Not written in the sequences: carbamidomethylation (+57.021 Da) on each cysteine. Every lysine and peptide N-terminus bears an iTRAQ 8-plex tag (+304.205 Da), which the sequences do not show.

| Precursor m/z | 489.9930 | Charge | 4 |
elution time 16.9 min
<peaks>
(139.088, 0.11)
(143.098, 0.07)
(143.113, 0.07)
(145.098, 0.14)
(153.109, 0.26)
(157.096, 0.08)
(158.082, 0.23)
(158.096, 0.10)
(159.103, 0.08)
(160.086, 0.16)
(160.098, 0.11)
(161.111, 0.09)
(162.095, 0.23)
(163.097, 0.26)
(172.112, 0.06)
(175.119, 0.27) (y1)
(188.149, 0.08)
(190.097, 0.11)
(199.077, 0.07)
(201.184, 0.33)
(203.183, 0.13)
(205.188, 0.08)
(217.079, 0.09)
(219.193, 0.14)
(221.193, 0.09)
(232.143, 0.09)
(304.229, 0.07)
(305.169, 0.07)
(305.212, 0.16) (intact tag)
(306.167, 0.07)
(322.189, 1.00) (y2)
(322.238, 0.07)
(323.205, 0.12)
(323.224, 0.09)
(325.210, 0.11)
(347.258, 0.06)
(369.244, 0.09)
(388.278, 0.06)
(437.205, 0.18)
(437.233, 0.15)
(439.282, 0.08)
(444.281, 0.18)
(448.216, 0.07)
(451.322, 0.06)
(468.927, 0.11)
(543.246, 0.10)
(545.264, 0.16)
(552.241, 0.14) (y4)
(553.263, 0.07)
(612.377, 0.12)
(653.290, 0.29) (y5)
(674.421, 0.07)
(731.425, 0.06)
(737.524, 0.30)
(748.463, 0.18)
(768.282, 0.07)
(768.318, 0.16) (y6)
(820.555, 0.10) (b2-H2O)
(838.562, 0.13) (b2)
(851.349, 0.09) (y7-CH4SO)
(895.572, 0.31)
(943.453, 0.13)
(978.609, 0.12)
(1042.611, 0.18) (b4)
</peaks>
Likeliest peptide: KTGM(ox)M(ox)DTDDFR
Match confidence: 99%
Next best: none
Error: -5.8 ppm
Bonds covered: 7 of 10
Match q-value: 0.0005
Source protein: Actinin alpha 1 (ACTN1, A0ABI8ADT8)
Position in protein: 798-808
Neutral mass: 1955.943 Da
Order taken from the database: K1-T2, G3-M4

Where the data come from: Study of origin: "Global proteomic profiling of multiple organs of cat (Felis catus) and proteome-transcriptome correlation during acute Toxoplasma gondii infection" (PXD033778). The specimen is from Felis catus. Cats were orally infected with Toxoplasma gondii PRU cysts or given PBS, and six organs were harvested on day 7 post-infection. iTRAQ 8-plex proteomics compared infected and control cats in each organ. The sample: time: 7 days post-infection. Proteolytic enzyme: trypsin. Recorded on TripleTOF 5600.